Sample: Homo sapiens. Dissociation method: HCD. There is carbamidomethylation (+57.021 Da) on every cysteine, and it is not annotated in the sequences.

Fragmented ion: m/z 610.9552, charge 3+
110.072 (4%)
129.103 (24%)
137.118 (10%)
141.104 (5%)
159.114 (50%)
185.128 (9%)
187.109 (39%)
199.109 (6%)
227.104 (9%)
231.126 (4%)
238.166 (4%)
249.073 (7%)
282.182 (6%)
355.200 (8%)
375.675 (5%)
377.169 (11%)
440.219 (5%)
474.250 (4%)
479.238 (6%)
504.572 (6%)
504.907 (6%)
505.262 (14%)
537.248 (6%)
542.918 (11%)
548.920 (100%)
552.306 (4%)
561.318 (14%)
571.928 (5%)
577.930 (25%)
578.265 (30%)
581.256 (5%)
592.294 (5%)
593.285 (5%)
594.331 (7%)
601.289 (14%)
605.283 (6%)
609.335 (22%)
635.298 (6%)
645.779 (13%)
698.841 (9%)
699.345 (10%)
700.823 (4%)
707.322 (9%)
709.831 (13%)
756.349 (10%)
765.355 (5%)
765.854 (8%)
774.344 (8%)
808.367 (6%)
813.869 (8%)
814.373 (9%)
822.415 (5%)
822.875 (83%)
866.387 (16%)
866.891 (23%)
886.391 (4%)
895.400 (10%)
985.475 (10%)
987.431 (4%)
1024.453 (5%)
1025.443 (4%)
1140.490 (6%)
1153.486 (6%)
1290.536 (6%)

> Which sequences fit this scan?
VSPEKHEESTSDKKDD
Conf.: 0.99

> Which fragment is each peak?
110.072 H immonium, 159.114 a2, 187.109 b2, 199.109 internal-PE-28, 227.104 internal-PE, 249.073 y2, 355.200 internal-PEK, 377.169 y3, 505.262 y4, 548.920 y14(3+), 577.930 y15(3+), 578.265 y15(3+) isotope, 605.283 precursor-17(3+), 645.779 y11(2+), 700.823 y12-18(2+), 707.322 y6, 709.831 y12(2+), 765.355 y13-18(2+), 765.854 y13-18(2+) isotope, 774.344 y13(2+), 808.367 y7, 813.869 y14-18(2+), 814.373 y14-17(2+), 822.875 y14(2+), 866.387 y15(2+), 866.891 y15(2+) isotope, 895.400 y8, 1024.453 y9, 1153.486 y10, 1290.536 y11